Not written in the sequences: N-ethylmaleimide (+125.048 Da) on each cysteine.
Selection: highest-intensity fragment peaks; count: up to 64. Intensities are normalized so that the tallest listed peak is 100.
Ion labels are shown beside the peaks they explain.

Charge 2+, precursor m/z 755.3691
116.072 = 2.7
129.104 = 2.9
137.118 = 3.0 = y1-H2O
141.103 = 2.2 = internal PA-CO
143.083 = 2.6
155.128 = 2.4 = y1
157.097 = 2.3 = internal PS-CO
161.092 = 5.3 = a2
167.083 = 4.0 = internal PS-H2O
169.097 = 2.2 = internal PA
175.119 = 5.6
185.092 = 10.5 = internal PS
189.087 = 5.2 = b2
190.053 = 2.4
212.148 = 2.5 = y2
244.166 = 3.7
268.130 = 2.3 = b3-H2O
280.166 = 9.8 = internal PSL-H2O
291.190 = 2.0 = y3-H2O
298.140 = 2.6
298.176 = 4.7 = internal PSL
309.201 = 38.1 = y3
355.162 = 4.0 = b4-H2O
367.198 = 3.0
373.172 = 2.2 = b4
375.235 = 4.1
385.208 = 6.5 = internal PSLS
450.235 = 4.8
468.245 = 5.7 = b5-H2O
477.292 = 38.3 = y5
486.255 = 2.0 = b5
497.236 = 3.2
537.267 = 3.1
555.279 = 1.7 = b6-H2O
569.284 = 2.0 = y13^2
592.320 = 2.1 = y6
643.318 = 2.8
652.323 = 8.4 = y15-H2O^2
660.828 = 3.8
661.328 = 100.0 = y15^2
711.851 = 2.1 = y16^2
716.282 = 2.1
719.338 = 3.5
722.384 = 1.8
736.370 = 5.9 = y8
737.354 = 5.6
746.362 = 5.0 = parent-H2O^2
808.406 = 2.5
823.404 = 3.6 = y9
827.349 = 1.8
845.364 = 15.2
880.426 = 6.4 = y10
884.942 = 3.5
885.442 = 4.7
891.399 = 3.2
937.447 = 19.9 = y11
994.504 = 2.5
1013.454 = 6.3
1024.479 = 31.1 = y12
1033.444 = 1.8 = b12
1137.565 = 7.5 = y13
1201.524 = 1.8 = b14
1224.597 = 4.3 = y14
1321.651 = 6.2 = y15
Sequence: STPSLSGGSGSDPAPGK[Label:13C(6)15N(2)] (prob. 99%)
Calculated mass: 1508.7198 Da | Precursor mass error: +2.5 ppm | Backbone bonds with an ion: 14 of 16 | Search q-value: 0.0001 | Order taken from the database: G10-S11, P13-A14

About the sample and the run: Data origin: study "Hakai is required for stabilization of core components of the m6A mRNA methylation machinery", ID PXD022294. Species of origin: Drosophila melanogaster. Conditions of this sample: strain: S2R+; material: cells; silac mix: Hakai knockdown (heavy) vs lacZ control knockdown (light), forward. Protein cleavage by trypsin. Mass spectrometer Q Exactive Plus, fragmentation HCD.